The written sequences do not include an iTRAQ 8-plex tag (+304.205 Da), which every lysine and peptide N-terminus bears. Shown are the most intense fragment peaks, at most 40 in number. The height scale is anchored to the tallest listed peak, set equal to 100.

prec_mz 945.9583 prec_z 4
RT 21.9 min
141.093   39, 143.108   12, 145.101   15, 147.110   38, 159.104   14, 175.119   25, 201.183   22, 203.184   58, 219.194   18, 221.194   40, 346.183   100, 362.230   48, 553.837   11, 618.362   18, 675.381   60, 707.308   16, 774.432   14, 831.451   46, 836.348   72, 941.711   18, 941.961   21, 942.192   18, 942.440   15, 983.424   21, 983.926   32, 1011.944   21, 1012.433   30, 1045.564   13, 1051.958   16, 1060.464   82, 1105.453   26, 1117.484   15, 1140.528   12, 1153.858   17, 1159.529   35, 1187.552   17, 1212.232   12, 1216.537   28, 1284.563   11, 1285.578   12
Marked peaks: y1 (175.119); y3 (346.183); b1 (362.230); b6++ (553.837); b7++ (618.362); b8++ (675.381); y22+++ (707.308); b10++ (774.432); b11++ (831.451); y9 (836.348); precursor-NH3++++ (941.711); precursor-NH3++++ iso1 (941.961); y20++ (983.424); y20++ iso1 (983.926); y21++ (1011.944); y22-NH3++ (1051.958); y22++ (1060.464); y12 (1105.453); y23++ (1117.484); y32+++ (1140.528); y25++ (1216.537)
Peptide call: GPGSKAENPTNPGPGGSGYWRPGN[Deamidated]SGSGSDGNR, probability 90%
Molecular formula: C144[13C]14H242N50[15N]2O56
Bonds covered: 12 of 32
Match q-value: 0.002

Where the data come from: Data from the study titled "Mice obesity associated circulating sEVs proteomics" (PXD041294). The sample: organism: Mus musculus; strain: C57BL/6; material: circulating small extracellular vesicles from blood; extract: ultracentrifugation-purified small extracellular vesicles, tryptic peptides; diet: control diet and high fat diet samples mixed (iTRAQ). Cleaved with trypsin. Mass spectrometer: Q Exactive.